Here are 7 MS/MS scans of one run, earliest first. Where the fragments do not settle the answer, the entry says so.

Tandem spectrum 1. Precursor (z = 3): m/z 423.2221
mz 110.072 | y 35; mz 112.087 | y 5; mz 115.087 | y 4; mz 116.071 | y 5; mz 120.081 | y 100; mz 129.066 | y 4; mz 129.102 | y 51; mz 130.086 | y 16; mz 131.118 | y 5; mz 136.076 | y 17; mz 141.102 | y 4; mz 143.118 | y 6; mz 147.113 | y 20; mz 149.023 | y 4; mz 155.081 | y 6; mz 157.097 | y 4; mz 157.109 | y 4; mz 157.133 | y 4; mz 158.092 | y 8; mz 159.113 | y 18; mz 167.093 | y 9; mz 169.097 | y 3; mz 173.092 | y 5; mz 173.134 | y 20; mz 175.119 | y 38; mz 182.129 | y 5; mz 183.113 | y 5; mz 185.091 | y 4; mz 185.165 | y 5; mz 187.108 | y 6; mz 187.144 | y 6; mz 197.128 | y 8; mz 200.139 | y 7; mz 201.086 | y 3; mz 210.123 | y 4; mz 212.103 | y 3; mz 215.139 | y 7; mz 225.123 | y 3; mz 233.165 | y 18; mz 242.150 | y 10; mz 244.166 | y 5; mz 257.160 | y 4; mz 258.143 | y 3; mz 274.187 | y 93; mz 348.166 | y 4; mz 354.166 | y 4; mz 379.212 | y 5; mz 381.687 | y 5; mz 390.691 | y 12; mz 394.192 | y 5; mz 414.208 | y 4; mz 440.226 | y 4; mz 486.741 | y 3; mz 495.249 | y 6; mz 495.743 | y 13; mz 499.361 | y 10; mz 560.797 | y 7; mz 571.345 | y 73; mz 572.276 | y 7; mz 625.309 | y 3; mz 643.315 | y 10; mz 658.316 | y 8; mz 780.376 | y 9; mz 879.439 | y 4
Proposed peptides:
* FLQVHASSGH[Carbamidomethyl]K | 70%
Marked peaks:
y1+ 147.113
y5+ 572.276
y6+ 643.315
y7+ 780.376
y7++ 390.691
y8+ 879.439
y8++ 440.226
y10++ 560.797
y1-H2O+ 129.102
y1-NH3+ 130.086
y6-H2O+ 625.309
y7-H2O++ 381.687
y9-H2O++ 495.249
y9-NH3++ 495.743
a2+ 233.165
imm. H 110.072
imm. F 120.081

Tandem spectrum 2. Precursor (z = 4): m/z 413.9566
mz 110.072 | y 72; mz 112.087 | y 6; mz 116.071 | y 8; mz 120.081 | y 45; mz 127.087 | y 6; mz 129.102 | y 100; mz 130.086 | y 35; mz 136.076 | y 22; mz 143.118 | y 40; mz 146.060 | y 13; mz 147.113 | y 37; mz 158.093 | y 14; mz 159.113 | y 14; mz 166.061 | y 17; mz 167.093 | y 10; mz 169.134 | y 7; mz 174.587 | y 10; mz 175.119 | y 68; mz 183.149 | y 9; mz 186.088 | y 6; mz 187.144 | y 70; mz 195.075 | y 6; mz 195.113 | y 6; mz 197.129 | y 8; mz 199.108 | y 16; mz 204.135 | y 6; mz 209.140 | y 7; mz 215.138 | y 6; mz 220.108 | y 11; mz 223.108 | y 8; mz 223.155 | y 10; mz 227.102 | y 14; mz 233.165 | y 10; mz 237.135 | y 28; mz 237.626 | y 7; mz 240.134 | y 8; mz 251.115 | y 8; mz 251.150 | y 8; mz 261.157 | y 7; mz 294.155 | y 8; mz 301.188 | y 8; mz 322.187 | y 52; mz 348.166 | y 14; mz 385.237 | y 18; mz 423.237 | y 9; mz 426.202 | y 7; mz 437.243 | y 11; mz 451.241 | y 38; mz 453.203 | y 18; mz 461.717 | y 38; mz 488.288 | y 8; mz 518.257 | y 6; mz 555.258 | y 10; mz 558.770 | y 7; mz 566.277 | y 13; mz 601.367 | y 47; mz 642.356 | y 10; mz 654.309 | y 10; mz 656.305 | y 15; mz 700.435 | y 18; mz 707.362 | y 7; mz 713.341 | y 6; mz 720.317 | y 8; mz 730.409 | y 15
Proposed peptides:
* VHIYH[Carbamidomethyl]HTGNNTFR | 40%
* [Carbamidomethyl]-VHIYHHTGNNTFR | 15%
* VHIYHH[Carbamidomethyl]TGNNTFR | 10%
Too few site-determining ions to place the modification firmly.
Marked peaks for the leading candidate:
y1+ 175.119
y2+ 322.187
y3+ 423.237
b2+ 237.135
b5+ 707.362
b9++ 558.770
y1-NH3+ 158.093
a2+ 209.140
imm. H 110.072
imm. R-NH3 112.087
imm. F 120.081
imm. Y 136.076

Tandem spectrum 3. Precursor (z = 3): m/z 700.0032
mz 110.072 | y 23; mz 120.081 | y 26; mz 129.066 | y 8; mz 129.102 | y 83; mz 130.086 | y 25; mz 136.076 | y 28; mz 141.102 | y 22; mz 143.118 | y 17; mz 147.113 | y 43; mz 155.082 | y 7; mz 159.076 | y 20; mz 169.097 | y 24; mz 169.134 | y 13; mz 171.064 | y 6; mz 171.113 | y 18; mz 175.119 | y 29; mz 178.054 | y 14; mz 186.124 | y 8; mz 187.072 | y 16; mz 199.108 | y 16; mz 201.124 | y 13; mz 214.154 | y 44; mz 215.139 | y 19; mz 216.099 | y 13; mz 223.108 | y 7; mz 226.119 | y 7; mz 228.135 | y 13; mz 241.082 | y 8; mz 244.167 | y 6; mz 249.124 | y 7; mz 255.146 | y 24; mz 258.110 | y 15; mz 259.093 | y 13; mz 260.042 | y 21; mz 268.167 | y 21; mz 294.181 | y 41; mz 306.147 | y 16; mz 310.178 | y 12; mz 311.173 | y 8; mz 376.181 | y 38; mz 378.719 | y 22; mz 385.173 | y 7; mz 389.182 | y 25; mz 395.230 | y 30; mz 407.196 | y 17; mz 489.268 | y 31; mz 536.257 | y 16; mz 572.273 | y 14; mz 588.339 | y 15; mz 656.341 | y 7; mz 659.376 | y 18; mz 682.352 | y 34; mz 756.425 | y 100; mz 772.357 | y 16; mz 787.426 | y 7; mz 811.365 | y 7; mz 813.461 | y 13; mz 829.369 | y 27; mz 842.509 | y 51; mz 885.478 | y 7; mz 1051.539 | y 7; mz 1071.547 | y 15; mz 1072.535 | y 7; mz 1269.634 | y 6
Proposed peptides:
* [Carbamidomethyl]-KQEEQEPTGEEPAVLGGDK | 65%
* K[Carbamidomethyl]QEEQEPTGEEPAVLGGDK | 5%
Too few site-determining ions to place the modification firmly.
Marked peaks for the leading candidate:
y1+ 147.113
y4+ 376.181
y5+ 489.268
y6+ 588.339
y7+ 659.376
y8+ 756.425
y8++ 378.719
y9+ 885.478
y11+ 1071.547
y13+ 1269.634
b1+ 186.124
b4+ 572.273
b6+ 829.369
y1-H2O+ 129.102
y1-NH3+ 130.086
b6-H2O+ 811.365
int. LGG 228.135
int. PAV 268.167
int. EPTG 385.173

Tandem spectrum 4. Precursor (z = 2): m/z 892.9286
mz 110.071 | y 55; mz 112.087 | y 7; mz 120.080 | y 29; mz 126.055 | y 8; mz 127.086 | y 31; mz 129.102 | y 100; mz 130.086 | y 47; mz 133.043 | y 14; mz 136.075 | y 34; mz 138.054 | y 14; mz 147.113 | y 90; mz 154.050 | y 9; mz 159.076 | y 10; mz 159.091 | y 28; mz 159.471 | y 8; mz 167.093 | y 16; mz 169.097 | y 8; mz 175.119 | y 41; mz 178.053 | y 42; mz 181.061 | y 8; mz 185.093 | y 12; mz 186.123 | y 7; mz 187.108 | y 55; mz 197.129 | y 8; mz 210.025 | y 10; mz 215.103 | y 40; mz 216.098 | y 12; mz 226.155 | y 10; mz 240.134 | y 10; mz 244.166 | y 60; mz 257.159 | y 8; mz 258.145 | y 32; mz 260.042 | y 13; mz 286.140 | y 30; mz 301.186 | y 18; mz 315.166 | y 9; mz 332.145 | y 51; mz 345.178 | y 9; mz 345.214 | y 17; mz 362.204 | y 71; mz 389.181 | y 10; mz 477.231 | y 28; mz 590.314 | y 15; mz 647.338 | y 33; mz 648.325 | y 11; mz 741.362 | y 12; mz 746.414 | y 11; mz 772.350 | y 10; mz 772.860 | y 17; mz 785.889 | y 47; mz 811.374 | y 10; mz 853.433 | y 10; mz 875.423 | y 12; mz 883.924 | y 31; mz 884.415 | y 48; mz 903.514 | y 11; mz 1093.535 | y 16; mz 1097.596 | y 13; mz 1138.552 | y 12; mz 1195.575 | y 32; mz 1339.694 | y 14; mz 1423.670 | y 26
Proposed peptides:
* DVAC[Carbamidomethyl]GANH[Carbamidomethyl]TLVLDSQK | 75%
Marked peaks:
y1+ 147.113
y3+ 362.204
y4+ 477.231
y5+ 590.314
y8+ 903.514
y9+ 1097.596
y12+ 1339.694
y14++ 785.889
b2+ 215.103
b3+ 286.140
b13+ 1423.670
y1-H2O+ 129.102
y1-NH3+ 130.086
y2-H2O+ 257.159
y3-NH3+ 345.178
y13-H2O++ 741.362
b15-NH3++ 811.374
a2+ 187.108
a3+ 258.145
parent-H2O++ 883.924
parent-NH3++ 884.415
int. SQ 216.098
imm. H 110.071
imm. C(cam) 133.043

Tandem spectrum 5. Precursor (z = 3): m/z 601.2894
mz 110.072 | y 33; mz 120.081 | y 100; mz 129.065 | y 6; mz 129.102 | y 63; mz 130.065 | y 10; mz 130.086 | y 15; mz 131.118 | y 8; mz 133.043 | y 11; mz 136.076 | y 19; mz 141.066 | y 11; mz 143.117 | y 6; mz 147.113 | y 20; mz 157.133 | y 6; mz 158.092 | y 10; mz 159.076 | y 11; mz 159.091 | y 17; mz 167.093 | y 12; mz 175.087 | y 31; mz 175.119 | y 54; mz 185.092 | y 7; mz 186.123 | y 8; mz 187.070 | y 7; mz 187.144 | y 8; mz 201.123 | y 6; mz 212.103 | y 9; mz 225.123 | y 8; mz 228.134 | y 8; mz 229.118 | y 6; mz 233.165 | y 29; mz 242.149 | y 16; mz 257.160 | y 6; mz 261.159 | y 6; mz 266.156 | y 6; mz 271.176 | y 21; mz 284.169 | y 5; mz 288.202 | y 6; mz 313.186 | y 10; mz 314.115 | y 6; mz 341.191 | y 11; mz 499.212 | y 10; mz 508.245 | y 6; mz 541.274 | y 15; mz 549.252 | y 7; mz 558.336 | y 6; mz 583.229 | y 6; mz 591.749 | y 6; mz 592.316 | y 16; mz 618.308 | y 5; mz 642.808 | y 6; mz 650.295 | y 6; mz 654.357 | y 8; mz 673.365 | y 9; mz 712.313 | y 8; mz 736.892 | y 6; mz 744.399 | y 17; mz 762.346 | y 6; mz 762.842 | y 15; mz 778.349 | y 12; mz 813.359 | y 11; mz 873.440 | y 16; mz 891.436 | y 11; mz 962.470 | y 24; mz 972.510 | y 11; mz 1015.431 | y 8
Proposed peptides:
* FLQEHGSDSFLAEH[Carbamidomethyl]K | 25%
* FLQEHGSDSFLAE[Carbamidomethyl]HK | 10%
Too few site-determining ions to place the modification firmly.
Marked peaks for the leading candidate:
y1+ 147.113
y2+ 341.191
y4+ 541.274
y5+ 654.357
y11++ 642.808
b2+ 261.159
y1-H2O+ 129.102
y1-NH3+ 130.086
y13-H2O++ 762.346
y13-NH3++ 762.842
a2+ 233.165
imm. H 110.072
imm. F 120.081

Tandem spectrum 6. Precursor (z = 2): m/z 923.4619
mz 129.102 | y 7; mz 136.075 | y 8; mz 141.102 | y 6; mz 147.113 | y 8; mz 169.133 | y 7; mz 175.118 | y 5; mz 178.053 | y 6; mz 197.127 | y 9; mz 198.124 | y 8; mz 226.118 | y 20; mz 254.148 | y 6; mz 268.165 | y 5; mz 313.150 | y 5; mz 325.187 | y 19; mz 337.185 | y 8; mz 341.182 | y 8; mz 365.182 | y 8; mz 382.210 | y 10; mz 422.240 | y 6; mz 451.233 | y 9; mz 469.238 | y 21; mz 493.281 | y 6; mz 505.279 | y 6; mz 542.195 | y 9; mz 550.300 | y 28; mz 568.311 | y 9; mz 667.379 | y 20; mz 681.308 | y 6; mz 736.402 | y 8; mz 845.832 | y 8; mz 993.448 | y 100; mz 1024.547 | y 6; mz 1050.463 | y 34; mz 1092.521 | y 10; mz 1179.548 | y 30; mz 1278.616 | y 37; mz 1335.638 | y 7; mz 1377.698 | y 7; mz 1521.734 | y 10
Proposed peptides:
* [Carbamidomethyl]-APVGSVVSVPSQSSASSDK | 70%
Marked peaks:
y1+ 147.113
y7+ 681.308
y10+ 993.448
y11+ 1092.521
y12+ 1179.548
y13+ 1278.616
y14+ 1377.698
y16+ 1521.734
b2+ 226.118
b3+ 325.187
b4+ 382.210
b5+ 469.238
b6+ 568.311
b7+ 667.379
y1-H2O+ 129.102
b5-H2O+ 451.233
b6-H2O+ 550.300
b8-H2O+ 736.402
a2+ 198.124
int. PV-CO 169.133
int. PV 197.127
int. PVG 254.148
int. PSQ 313.150
int. PVGS 341.182

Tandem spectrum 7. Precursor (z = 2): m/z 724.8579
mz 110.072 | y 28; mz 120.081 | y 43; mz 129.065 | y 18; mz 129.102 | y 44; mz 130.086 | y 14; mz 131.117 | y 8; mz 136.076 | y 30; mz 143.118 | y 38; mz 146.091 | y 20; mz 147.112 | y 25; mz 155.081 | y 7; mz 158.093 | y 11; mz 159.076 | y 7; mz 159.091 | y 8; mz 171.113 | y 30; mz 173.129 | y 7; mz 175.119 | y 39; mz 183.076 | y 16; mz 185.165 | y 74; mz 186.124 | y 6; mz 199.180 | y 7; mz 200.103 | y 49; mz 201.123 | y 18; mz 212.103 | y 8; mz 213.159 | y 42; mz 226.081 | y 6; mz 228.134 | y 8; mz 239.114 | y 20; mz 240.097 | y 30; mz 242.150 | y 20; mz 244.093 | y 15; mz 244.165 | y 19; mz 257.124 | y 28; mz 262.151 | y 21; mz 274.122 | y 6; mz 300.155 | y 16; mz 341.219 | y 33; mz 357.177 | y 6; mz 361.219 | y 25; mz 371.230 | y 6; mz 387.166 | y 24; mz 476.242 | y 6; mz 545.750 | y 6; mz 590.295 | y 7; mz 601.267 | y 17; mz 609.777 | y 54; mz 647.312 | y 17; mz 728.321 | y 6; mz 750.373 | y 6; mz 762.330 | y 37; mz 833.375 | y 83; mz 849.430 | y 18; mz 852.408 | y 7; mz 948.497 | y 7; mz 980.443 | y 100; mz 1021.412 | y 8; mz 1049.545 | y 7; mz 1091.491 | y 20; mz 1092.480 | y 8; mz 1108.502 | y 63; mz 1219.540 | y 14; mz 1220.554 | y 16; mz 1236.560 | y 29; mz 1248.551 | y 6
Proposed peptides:
* VLQQFADND[Carbamidomethyl]VSR | 35%
* VLQQFAD[Carbamidomethyl]NDVSR | 35%
Too few site-determining ions to place the modification firmly.
Marked peaks for the leading candidate:
y1+ 175.119
y2+ 262.151
y3+ 361.219
y5+ 647.312
y6+ 762.330
y7+ 833.375
y8+ 980.443
y9+ 1108.502
y10+ 1236.560
b2+ 213.159
b3+ 341.219
y1-NH3+ 158.093
y9-H2O++ 545.750
y10-NH3+ 1219.540
y10-H2O++ 609.777
a2+ 185.165
int. LQ 242.150
int. QQ 257.124
imm. F 120.081

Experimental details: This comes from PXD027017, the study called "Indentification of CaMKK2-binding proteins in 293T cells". This sample is of Homo sapiens origin. Affinity pull-down of Flag-tagged CaMKK2 from 293T cells under cystine starvation to identify CaMKK2-binding proteins. Flag-CaMKK2 immunoprecipitate is compared with an empty vector Flag control. Sample conditions: strain: HEK293T; material: cells; genotype: Flag empty vector; treatment: pull-down control (Flag empty vector); extract: anti-Flag immunoprecipitate. Digested with trypsin. For these measurements the instrument was Q Exactive and fragmentation was done by HCD.